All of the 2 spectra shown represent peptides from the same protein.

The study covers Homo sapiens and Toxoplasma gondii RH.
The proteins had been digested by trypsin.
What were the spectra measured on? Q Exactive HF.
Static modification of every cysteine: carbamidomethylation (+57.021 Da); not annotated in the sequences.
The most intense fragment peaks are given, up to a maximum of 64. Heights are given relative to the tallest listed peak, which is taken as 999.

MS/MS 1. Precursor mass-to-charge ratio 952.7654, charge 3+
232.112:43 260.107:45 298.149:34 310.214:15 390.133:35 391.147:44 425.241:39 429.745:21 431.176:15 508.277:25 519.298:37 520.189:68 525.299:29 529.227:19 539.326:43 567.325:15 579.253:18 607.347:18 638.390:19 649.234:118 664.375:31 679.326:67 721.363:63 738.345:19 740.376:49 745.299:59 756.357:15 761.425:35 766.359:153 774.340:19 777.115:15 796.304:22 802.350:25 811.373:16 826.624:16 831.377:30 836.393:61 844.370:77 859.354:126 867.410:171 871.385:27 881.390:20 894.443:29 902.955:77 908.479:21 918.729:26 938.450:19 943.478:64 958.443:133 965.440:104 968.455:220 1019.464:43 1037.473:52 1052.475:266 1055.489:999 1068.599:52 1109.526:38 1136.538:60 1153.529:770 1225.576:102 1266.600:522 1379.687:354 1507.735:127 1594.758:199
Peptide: CVMEEPIVDTVDENAVSTTSCCVLK
Match confidence: 99%
Matched peaks: a2 232.112 | b2 260.107 | int PIV 310.214 | int MEE 390.133 | b3 391.147 | int PIVD 425.241 | int DTVD 431.176 | y4 519.298 | b4 520.189 | b5 649.234 | y5 679.326 | y6 766.359 | y7 867.410 | b8 958.443 | y8 968.455 | y9-H2O 1037.473 | y9 1055.489 | y10-H2O 1136.538

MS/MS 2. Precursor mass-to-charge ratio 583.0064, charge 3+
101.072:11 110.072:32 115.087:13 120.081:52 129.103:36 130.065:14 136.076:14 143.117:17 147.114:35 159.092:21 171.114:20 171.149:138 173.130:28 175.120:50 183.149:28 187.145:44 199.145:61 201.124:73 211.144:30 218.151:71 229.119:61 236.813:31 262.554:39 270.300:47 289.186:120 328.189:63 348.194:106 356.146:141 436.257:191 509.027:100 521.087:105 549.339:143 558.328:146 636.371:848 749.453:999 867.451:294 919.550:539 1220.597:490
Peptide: VVLDVGSGTGILSLFAAK
Match confidence: 99%
Matched peaks: immonium F 120.081 | y1-H2O 129.103 | int GI-CO 143.117 | y1 147.114 | int GI 171.114 | a2 171.149 | b2 199.145 | y2-NH3 201.124 | y2 218.151 | int LD 229.119 | y3 289.186 | int VLD 328.189 | int SLF 348.194 | y4 436.257 | y5 549.339 | y6 636.371 | y7 749.453 | b10-H2O 867.451 | y9 919.550

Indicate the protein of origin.
Arginine N-methyltransferase 1 (BN1205_070430, B9QLS1, Toxoplasma gondii).

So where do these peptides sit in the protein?
VVLDVGSGTGILSLFAAK (110-127), CVMEEPIVDTVDENAVSTTSCCVLK (249-273).

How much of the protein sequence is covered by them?
43 out of 392 residues (11%).